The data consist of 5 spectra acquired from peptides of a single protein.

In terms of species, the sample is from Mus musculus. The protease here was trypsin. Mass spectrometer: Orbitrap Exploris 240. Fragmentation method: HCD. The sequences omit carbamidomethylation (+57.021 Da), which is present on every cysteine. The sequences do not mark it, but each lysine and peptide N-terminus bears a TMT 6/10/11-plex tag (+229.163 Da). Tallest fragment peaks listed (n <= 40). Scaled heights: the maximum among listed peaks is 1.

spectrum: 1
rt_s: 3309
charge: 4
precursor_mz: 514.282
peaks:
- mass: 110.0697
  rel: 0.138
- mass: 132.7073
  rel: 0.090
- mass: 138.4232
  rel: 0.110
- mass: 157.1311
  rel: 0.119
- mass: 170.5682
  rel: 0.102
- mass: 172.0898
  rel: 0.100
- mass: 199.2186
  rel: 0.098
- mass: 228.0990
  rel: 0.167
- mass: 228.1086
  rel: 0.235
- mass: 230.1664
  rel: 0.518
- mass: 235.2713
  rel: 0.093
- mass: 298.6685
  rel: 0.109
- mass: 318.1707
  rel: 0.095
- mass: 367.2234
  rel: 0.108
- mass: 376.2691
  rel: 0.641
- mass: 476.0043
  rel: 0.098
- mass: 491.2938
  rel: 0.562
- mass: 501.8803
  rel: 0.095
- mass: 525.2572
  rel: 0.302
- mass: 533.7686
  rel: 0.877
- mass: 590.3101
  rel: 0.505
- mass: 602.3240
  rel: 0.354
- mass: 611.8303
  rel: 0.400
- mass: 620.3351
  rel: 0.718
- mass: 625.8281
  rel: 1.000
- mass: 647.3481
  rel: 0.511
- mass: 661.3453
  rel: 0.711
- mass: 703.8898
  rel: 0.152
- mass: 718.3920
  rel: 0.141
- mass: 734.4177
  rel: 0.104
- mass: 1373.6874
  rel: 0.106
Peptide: HEGLERDLAALEDK - near certain
Labelled peaks: {"y1": 376.2691, "y2": 491.2938, "y3": 620.3351, "b1": 367.2234, "b7++": 533.7686, "b8++": 590.3101, "b9++": 625.8281, "b10++": 661.3453, "y3-H2O": 602.3240, "b7-NH3++": 525.2572, "Imm-H": 110.0697, "intact tag": 230.1664}

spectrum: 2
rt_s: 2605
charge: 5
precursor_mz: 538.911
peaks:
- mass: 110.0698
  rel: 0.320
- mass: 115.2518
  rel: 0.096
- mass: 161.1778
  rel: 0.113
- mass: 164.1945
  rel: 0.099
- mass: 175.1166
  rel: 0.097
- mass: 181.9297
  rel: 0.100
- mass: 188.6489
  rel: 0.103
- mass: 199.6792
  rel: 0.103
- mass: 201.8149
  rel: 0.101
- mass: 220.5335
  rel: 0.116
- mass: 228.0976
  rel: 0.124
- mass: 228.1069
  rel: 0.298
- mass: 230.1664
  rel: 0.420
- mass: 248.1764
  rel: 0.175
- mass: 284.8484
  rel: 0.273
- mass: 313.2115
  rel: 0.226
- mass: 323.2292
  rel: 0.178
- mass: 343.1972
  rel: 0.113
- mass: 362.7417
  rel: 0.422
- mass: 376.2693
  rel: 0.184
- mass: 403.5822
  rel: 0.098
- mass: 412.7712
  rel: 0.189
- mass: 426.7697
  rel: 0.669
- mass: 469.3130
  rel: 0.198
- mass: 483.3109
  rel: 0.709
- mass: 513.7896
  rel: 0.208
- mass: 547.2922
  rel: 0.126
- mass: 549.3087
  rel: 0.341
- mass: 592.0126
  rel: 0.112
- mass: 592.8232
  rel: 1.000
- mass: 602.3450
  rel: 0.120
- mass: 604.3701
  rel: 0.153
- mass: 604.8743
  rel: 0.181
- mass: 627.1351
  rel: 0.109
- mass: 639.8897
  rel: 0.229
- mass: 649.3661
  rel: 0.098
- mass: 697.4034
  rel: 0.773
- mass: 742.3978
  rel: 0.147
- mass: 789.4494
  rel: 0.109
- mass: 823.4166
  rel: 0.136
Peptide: KHQLLEADISAHEDRLK - near certain
Labelled peaks: {"y1": 376.2693, "y3++": 323.2292, "y6++": 513.7896, "y7++": 549.3087, "y8++": 592.8232, "y9++": 649.3661, "y11++": 742.3978, "b2++": 362.7417, "b3++": 426.7697, "b3+++": 284.8484, "b4++": 483.3109, "b6++": 604.3701, "b7++": 639.8897, "b8++": 697.4034, "Imm-H": 110.0698, "intact tag": 230.1664, "b6++ M+1": 604.8743}

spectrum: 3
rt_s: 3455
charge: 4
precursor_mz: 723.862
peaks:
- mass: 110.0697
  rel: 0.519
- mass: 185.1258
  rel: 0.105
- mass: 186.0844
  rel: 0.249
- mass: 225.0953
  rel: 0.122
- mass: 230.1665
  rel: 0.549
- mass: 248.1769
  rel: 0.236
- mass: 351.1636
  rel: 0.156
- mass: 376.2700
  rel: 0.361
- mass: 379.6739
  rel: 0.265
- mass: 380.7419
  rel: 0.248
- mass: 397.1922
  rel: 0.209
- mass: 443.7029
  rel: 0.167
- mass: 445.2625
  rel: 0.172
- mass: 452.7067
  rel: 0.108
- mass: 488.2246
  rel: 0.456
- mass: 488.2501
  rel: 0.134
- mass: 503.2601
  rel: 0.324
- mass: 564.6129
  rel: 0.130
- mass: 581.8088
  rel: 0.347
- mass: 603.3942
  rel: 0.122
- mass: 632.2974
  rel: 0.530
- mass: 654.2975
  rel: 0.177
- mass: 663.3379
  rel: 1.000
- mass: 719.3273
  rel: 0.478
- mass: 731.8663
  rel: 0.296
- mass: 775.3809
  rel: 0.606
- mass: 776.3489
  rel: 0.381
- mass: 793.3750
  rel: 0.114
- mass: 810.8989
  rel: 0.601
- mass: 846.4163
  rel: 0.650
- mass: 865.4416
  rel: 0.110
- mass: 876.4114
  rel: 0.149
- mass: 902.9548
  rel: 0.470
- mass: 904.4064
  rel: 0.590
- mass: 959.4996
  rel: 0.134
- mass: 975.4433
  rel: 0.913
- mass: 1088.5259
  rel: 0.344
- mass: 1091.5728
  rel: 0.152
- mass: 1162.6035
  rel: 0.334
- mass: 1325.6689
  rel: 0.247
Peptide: SADESGQALLAASHYASDEVREK - near certain
Labelled peaks: {"y1": 376.2700, "y4++": 380.7419, "y5++": 445.2625, "y7": 1091.5728, "y8": 1162.6035, "y8++": 581.8088, "y9": 1325.6689, "y9++": 663.3379, "y10++": 731.8663, "y10+++": 488.2501, "y11++": 775.3809, "y12++": 810.8989, "y13++": 846.4163, "y13+++": 564.6129, "y14++": 902.9548, "y15++": 959.4996, "b3": 503.2601, "b4": 632.2974, "b5": 719.3273, "b6": 776.3489, "b7": 904.4064, "b8": 975.4433, "b9": 1088.5259, "a7": 876.4114, "AL internal": 185.1258, "GQ internal": 186.0844, "SH internal": 225.0953, "Imm-H": 110.0697, "intact tag": 230.1665}

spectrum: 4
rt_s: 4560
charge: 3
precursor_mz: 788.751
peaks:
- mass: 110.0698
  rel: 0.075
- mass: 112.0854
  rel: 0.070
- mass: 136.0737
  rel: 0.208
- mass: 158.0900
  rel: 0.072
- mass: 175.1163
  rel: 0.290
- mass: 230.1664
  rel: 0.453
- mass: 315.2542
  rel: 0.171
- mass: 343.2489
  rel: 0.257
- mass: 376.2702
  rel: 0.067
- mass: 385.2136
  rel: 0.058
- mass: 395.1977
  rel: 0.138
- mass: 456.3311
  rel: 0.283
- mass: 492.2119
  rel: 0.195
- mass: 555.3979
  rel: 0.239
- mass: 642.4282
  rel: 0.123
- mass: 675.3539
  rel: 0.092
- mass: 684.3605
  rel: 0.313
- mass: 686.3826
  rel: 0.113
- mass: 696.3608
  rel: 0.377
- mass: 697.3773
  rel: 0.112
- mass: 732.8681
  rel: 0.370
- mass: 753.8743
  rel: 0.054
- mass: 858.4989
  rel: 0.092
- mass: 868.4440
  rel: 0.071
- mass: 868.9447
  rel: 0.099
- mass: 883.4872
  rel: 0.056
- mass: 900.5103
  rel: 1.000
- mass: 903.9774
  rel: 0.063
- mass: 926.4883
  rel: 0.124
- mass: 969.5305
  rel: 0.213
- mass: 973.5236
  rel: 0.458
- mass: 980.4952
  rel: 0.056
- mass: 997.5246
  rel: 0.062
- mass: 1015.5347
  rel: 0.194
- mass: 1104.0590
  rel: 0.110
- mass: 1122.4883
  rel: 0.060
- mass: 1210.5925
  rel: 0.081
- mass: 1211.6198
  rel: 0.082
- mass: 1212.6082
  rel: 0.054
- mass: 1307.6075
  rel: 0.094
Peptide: LLVSSEDYGRDLTGVQNLR - near certain
Labelled peaks: {"y1": 175.1163, "y6": 686.3826, "y8": 900.5103, "y9": 1015.5347, "y12++": 696.3608, "y13++": 753.8743, "b1": 343.2489, "b2": 456.3311, "b3": 555.3979, "b4": 642.4282, "b6": 858.4989, "b7": 973.5236, "b10++": 675.3539, "b11++": 732.8681, "b14++": 868.4440, "y1-NH3": 158.0900, "y3-NH3": 385.2136, "y8-NH3": 883.4872, "y9-H2O": 997.5246, "y11-NH3": 1211.6198, "a1": 315.2542, "DYGR internal": 492.2119, "Imm-R-NH3": 112.0854, "Imm-Y": 136.0737, "intact tag": 230.1664, "b14++ M+1": 868.9447}

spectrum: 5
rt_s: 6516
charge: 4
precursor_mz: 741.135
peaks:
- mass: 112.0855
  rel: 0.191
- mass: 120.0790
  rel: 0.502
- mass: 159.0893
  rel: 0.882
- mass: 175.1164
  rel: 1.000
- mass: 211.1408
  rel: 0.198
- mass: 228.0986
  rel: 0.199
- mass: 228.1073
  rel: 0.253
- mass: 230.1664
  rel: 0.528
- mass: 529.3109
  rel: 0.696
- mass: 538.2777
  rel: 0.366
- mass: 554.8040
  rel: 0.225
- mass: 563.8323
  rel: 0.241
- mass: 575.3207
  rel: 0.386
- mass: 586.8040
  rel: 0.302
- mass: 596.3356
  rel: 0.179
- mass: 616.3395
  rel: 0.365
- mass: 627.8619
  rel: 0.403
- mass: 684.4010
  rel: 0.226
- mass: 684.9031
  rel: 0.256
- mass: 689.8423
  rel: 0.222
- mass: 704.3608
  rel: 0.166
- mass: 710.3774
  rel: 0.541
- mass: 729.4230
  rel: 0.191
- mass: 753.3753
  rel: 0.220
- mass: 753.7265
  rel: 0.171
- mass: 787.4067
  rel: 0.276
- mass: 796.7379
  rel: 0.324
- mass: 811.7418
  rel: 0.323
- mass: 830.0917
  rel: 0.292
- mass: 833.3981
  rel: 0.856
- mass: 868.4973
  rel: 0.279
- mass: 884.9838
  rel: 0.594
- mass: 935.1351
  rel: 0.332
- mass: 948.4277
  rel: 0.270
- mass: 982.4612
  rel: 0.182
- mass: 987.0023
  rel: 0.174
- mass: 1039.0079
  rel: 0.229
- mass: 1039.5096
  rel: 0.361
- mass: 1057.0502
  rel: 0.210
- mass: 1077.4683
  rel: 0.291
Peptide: LADSLRLQQLFRDVEDEETWIR - near certain
Labelled peaks: {"y1": 175.1164, "y4": 575.3207, "y5": 704.3608, "y6": 833.3981, "y7": 948.4277, "y8": 1077.4683, "y15++": 982.4612, "y16++": 1039.0079, "y19+++": 811.7418, "b3": 529.3109, "b4": 616.3395, "b5": 729.4230, "b8++": 563.8323, "b9++": 627.8619, "b10++": 684.4010, "b16+++": 710.3774, "b19+++": 830.0917, "b6-NH3": 868.4973, "b13-NH3++": 884.9838, "Imm-R-NH3": 112.0855, "Imm-F": 120.0790, "Imm-W": 159.0893, "intact tag": 230.1664, "b10++ M+1": 684.9031, "y16++ M+1": 1039.5096}

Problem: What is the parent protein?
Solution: Spectrin alpha chain, non-erythrocytic 1 (Sptan1, P16546).